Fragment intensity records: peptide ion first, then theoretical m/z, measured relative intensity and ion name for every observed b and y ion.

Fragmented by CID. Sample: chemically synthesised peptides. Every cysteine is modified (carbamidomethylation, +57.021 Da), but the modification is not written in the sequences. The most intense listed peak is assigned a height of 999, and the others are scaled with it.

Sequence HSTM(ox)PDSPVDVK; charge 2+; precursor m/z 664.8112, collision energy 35
```
225.098 [210] (b2)
246.181 [500] (y2)
326.146 [26] (b3)
361.208 [79] (y3)
473.181 [263] (b4)
502.242 [79] (y9 2+)
542.224 [26] (b10 2+)
557.329 [131] (y5)
591.758 [53] (b11 2+)
596.282 [53] (y11 2+)
644.361 [605] (y6)
685.261 [368] (b6)
759.388 [26] (y7)
772.293 [131] (b7)
856.441 [631] (y8)
968.414 [105] (b9)
1003.477 [158] (y9)
1083.441 [999] (b10)
1104.524 [500] (y10)
1182.510 [237] (b11)
1191.556 [158] (y11)
```

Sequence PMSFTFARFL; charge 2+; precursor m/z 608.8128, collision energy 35
```
229.101 [190] (b2)
279.170 [60] (y2)
316.133 [140] (b3)
435.271 [190] (y3)
451.250 [10] (y7 2+)
463.201 [100] (b4)
469.731 [230] (b8 2+)
494.766 [70] (y8 2+)
506.309 [310] (y4)
543.266 [529] (b9 2+)
560.286 [350] (y9 2+)
564.249 [240] (b5)
653.377 [330] (y5)
711.317 [90] (b6)
754.425 [400] (y6)
782.354 [60] (b7)
901.493 [230] (y7)
938.455 [160] (b8)
988.525 [999] (y8)
1085.524 [20] (b9)
1119.566 [110] (y9)
```

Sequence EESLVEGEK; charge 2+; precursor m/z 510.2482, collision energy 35
```
147.113 [20] (y1)
259.092 [40] (b2)
276.155 [20] (y2)
333.177 [250] (y3)
381.206 [130] (y7 2+)
462.219 [999] (y4)
558.277 [10] (b5)
561.288 [809] (y5)
674.372 [40] (y6)
687.320 [10] (b6)
761.404 [160] (y7)
873.384 [20] (b8)
```

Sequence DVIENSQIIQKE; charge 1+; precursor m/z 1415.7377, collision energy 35
```
457.229 [62] (b4)
517.298 [109] (y4)
571.272 [78] (b5)
630.382 [234] (y5)
658.304 [219] (b6)
758.441 [94] (y6)
786.363 [281] (b7)
845.473 [265] (y7)
899.447 [999] (b8)
959.516 [468] (y8)
1012.531 [500] (b9)
1088.558 [297] (y9)
1140.589 [203] (b10)
1201.642 [250] (y10)
1268.684 [125] (b11)
1300.711 [609] (y11)
```

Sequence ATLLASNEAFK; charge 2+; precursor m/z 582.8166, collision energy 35
```
286.176 [110] (b3)
294.181 [120] (y2)
365.218 [50] (y3)
399.260 [250] (b4)
440.232 [10] (y8 2+)
470.297 [240] (b5)
494.261 [40] (y4)
496.774 [390] (y9 2+)
547.298 [20] (y10 2+)
557.329 [60] (b6)
608.304 [170] (y5)
671.372 [10] (b7)
695.336 [719] (y6)
766.373 [999] (y7)
800.415 [30] (b8)
871.452 [90] (b9)
879.457 [360] (y8)
992.541 [100] (y9)
1018.520 [110] (b10)
```

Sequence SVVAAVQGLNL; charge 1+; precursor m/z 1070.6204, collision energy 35
```
357.213 [20] (b4)
428.250 [100] (b5)
527.319 [360] (b6)
544.309 [460] (y5)
643.377 [190] (y6)
655.377 [290] (b7)
712.399 [310] (b8)
714.414 [110] (y7)
785.452 [110] (y8)
825.483 [999] (b9)
884.520 [140] (y9)
939.526 [649] (b10)
```

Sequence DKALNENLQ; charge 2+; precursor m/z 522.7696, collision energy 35
```
147.076 [10] (y1)
244.129 [120] (b2)
260.160 [170] (y2)
315.166 [60] (b3)
374.203 [270] (y3)
393.193 [10] (b7 2+)
428.250 [859] (b4)
449.735 [100] (b8 2+)
465.256 [30] (y8 2+)
503.246 [340] (y4)
542.293 [220] (b5)
617.289 [829] (y5)
671.336 [270] (b6)
730.373 [90] (y6)
785.379 [240] (b7)
801.410 [360] (y7)
898.463 [999] (b8)
```

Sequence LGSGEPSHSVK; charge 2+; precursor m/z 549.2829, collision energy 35
```
171.113 [20] (b2)
246.181 [20] (y2)
258.145 [30] (b3)
315.166 [20] (b4)
327.682 [30] (y6 2+)
333.213 [50] (y3)
383.180 [20] (b8 2+)
420.714 [50] (y8 2+)
426.696 [30] (b9 2+)
444.209 [170] (b5)
464.230 [519] (y9 2+)
470.272 [30] (y4)
492.741 [320] (y10 2+)
557.304 [20] (y5)
654.357 [999] (y6)
765.353 [80] (b8)
783.400 [60] (y7)
840.421 [110] (y8)
852.385 [30] (b9)
927.453 [80] (y9)
951.453 [100] (b10)
984.474 [40] (y10)
```

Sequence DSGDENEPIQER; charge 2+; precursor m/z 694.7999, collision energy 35
```
304.162 [90] (y2)
375.115 [40] (b4)
432.220 [190] (y3)
504.157 [80] (b5)
545.304 [40] (y4)
565.260 [30] (y9 2+)
593.770 [100] (y10 2+)
618.200 [60] (b6)
637.286 [40] (y11 2+)
642.357 [999] (y5)
747.243 [380] (b7)
771.400 [180] (y6)
885.442 [210] (y7)
957.380 [80] (b9)
1014.485 [90] (y8)
1085.438 [80] (b10)
1129.512 [10] (y9)
1186.533 [20] (y10)
1214.481 [50] (b11)
```

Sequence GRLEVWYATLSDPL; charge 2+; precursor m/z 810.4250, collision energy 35
```
229.155 [111] (y2)
344.182 [111] (y3)
431.214 [139] (y4)
538.780 [55] (b9 2+)
544.298 [305] (y5)
555.325 [305] (b5)
595.322 [55] (b10 2+)
638.838 [28] (b11 2+)
645.345 [305] (y6)
696.351 [527] (b12 2+)
716.383 [305] (y7)
741.404 [472] (b6)
744.878 [194] (b13 2+)
781.914 [416] (y13 2+)
879.446 [111] (y8)
904.468 [278] (b7)
975.505 [416] (b8)
1065.525 [222] (y9)
1076.552 [222] (b9)
1164.594 [55] (y10)
1189.636 [333] (b10)
1276.668 [361] (b11)
1391.695 [999] (b12)
```

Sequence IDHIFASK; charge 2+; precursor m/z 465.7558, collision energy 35
```
147.113 [30] (y1)
229.118 [50] (b2)
234.145 [30] (y2)
305.182 [40] (y3)
349.187 [10] (b6 2+)
351.700 [999] (y6 2+)
366.177 [150] (b3)
409.214 [280] (y7 2+)
452.250 [180] (y4)
479.261 [50] (b4)
565.334 [190] (y5)
626.330 [40] (b5)
697.367 [40] (b6)
702.393 [160] (y6)
784.399 [60] (b7)
817.420 [70] (y7)
```

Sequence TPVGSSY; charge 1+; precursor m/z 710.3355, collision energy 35
```
199.108 [70] (b2)
269.113 [116] (y2)
298.176 [999] (b3)
355.198 [813] (b4)
356.145 [81] (y3)
413.167 [58] (y4)
442.230 [895] (b5)
512.235 [407] (y5)
529.262 [488] (b6)
609.288 [906] (y6)
```